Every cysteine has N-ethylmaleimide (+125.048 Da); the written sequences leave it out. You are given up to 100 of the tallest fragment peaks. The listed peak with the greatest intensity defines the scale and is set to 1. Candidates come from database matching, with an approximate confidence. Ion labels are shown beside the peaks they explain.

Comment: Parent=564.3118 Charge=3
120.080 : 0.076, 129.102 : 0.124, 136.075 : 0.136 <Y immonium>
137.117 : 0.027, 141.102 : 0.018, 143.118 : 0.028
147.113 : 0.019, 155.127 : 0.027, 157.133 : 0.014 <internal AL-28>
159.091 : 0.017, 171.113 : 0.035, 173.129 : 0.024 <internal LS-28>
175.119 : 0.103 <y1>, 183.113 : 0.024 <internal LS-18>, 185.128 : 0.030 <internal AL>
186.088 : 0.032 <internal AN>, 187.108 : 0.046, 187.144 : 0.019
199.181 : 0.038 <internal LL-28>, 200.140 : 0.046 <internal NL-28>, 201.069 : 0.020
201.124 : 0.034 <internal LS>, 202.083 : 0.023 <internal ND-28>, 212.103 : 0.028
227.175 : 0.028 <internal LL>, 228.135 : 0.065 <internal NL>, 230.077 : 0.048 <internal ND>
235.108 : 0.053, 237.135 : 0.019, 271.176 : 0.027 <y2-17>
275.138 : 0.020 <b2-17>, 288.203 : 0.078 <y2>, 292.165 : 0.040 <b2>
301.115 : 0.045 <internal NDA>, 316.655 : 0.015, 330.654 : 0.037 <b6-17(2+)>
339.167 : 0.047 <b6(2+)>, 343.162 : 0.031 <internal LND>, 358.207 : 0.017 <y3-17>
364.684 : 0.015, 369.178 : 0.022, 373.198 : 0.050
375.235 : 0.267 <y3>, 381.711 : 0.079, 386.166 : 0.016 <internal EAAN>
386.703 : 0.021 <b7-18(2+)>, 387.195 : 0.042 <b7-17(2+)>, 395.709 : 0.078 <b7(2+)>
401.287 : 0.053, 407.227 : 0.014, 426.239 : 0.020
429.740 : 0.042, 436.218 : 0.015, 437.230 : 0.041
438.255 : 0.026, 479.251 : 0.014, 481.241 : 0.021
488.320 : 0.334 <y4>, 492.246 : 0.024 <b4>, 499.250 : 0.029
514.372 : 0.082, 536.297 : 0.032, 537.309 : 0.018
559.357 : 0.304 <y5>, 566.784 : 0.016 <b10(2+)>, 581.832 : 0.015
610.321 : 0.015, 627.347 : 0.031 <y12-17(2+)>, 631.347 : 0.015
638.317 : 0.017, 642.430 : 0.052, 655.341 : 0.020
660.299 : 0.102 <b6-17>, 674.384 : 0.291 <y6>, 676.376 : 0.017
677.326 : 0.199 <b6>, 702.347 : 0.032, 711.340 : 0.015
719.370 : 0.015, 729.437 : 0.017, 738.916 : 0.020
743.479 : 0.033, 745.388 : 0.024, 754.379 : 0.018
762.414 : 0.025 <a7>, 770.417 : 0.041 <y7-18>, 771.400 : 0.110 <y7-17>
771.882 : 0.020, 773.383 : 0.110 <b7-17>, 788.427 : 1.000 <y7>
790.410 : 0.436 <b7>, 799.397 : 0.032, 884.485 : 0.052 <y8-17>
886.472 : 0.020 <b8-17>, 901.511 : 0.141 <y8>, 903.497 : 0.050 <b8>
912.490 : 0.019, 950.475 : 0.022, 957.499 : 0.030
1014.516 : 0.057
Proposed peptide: YKEAANLLNDALSIR, confident, 98%
Formula: C74H123N21O24; Calculated monoisotopic mass: 1689.9050 Da; Precursor mass error: +5.1 ppm; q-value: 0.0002; Observed mass: 1689.914 Da

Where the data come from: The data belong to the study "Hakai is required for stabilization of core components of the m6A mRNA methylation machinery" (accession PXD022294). The sample was sourced from Drosophila melanogaster. Recorded for this sample: strain: S2R+; material: cells; silac mix: Hakai knockdown (heavy) vs lacZ control knockdown (light), forward. Peptides were generated by digestion with trypsin. Recorded with HCD fragmentation (instrument: Q Exactive Plus).